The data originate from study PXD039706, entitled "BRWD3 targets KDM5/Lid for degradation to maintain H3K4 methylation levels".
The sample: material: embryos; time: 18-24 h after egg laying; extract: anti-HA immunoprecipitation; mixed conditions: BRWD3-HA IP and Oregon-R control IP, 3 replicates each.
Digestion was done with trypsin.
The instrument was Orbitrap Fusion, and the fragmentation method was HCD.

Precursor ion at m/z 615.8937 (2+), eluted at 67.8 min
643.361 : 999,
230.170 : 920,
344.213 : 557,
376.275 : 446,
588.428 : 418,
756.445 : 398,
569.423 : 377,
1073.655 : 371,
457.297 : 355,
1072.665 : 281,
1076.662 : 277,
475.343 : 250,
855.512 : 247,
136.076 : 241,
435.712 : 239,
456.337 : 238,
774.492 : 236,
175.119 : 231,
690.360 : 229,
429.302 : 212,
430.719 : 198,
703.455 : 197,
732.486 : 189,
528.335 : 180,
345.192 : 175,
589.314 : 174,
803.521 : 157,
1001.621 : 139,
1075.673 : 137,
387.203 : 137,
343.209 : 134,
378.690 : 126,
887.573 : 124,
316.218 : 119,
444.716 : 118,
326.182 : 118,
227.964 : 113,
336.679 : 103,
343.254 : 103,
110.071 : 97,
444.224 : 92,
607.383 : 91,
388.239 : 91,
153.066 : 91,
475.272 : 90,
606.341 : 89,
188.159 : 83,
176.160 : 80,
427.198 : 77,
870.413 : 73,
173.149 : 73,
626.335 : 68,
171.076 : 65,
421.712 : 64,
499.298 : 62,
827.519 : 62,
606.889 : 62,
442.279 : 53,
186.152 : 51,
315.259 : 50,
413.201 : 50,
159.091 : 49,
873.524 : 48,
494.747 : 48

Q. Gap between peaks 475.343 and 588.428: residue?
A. Here the gap is 113.085, a match for leucine or isoleucine (L/I) with its residue mass of 113.084.

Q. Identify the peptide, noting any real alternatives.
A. (tmt)-NLADLVK(tmt), probability 99%

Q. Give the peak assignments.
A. 230.170 [whole tag], 316.218 [a1], 344.213 [b1], 376.275 [y1], 429.302 [a2], 457.297 [b2], 475.343 [y2], 528.335 [b3], 588.428 [y3], 606.889 [precursor-H2O++], 607.383 [precursor-NH3++], 626.335 [b4-NH3], 643.361 [b4], 703.455 [y4], 756.445 [b5], 774.492 [y5], 827.519 [a6], 855.512 [b6], 887.573 [y6]

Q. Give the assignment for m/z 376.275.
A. Peak at m/z 376.275, assigned y1: the last residue (K), charge 1+.